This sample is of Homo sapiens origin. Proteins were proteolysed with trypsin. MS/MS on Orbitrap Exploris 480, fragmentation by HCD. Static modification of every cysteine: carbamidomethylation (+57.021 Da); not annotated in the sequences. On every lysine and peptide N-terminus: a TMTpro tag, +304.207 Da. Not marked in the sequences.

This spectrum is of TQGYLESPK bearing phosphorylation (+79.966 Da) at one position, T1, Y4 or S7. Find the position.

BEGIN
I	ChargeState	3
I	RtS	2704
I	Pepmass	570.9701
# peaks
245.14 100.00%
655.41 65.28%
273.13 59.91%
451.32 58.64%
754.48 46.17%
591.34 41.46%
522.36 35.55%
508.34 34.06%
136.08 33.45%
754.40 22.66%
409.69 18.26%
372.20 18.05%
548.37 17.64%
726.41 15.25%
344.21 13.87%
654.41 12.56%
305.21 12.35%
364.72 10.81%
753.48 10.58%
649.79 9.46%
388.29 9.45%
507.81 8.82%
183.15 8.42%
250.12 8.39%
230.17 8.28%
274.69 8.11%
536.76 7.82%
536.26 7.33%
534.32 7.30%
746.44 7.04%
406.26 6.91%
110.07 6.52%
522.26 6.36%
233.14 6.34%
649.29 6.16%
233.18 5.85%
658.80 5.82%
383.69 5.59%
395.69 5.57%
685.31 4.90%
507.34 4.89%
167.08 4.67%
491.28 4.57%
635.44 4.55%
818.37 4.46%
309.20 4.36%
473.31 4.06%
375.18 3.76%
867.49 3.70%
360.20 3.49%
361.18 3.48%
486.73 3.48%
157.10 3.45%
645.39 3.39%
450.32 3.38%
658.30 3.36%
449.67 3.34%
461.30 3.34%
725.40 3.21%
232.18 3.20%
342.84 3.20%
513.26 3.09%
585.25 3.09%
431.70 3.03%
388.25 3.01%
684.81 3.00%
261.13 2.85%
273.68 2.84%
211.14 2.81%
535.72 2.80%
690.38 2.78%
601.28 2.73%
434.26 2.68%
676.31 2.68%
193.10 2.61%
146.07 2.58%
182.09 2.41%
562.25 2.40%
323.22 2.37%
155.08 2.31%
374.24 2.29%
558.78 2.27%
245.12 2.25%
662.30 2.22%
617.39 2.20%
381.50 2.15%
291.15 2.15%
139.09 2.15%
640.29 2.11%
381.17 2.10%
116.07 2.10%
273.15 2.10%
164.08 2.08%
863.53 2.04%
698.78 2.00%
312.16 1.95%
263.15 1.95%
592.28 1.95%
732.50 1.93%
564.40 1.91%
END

The modification resides on S7; written in full, TQGYLES[+79.9663]PK. The observation of b4 at 754.40 and b5 at 867.49 is consistent with S7 and inconsistent with Y4. With the modification on S7 there is a fit to b2 at 534.32, b3 at 591.34 and b4 at 754.40; with it on T1 there is not.

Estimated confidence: almost certain, 99%
What each peak is: {"immonium Y": 136.08, "y2 2+": 274.69, "intact tag": 305.21, "y3-H3PO4 2+": 309.20, "b1": 406.26, "y1": 451.32, "b2": 534.32, "y2": 548.37, "b3": 591.34, "y3-H3PO4": 617.39, "a4": 726.41, "y4-H3PO4": 746.44, "b4": 754.40, "b5": 867.49}